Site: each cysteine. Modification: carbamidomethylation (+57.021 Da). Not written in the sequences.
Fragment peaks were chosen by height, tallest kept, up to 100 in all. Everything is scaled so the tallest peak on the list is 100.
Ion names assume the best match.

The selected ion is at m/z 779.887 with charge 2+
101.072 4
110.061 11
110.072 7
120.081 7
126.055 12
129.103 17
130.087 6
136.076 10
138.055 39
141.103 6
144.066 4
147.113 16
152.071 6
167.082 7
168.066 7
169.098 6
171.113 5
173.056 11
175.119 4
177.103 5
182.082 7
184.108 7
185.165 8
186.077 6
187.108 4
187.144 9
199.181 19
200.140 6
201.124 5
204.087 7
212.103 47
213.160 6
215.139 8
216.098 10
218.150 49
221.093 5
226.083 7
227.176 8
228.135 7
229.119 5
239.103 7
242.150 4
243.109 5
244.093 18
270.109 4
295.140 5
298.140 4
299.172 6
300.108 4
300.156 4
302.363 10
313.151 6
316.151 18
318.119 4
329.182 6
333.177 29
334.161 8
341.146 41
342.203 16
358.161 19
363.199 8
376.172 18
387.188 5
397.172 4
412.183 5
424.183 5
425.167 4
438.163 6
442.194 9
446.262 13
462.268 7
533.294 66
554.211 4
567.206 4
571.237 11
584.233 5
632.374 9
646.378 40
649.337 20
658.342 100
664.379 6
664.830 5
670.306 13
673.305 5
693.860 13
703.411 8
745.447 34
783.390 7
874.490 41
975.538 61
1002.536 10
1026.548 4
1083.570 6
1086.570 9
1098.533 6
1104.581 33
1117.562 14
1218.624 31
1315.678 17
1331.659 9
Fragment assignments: 147.11 [y1 +K] | 218.15 [y2 +A] | 333.18 [y3 +D] | 446.26 [y4 +L] | 533.29 [y5 +S] | 646.38 [y6 +I] | 745.45 [y7 +V] | 874.49 [y8 +E] | 975.54 [y9 +T] | 1104.58 [y10 +Q[Deamidated]] | 1218.62 [y11 +N] | 1315.68 [y12 +P] | 658.34 [y12 2+] | 693.86 [y13 2+ +A] | 173.06 [b2 +GD] | 244.09 [b3 +A] | 341.15 [b4 +P] | 584.23 [b6 +NQ[Deamidated]] | 129.10 [y1-H2O] | 130.09 [y1-NH3] | 200.14 [y2-H2O] | 201.12 [y2-NH3] | 316.15 [y3-NH3] | 1086.57 [y10-H2O] | 649.34 [y12-H2O 2+] | 226.08 [b3-H2O] | 438.16 [b5-NH3] | 567.21 [b6-NH3] | 216.10 [a3] | 313.15 [a4] | 141.10 [int. AP-CO] | 169.10 [int. AP] | 184.11 [int. PN-CO] | 185.17 [int. VI-CO] | 212.10 [int. PN] | 213.16 [int. VI] | 229.12 [int. EV] | 300.16 [int. LDA] | 342.20 [int. EVI] | 387.19 [int. SLDA] | 412.18 [int. APNQ[Deamidated]] | 442.19 [int. PNQ[Deamidated]T] | 571.24 [int. PNQ[Deamidated]TE] | 670.31 [int. PNQ[Deamidated]TEV]
Suggested sequence: GDAPNQ[Deamidated]TEVISLDAK
Estimated confidence: 0.98
PTMs: deamidation on Q6
Molecular formula: C65H107N17O27
Intensity explained: 67%
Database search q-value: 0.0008

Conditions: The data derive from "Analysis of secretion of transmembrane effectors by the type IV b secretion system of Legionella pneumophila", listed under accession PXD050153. Source species: Legionella pneumophila. For digestion, trypsin was used. Data were collected with HCD fragmentation on Q Exactive.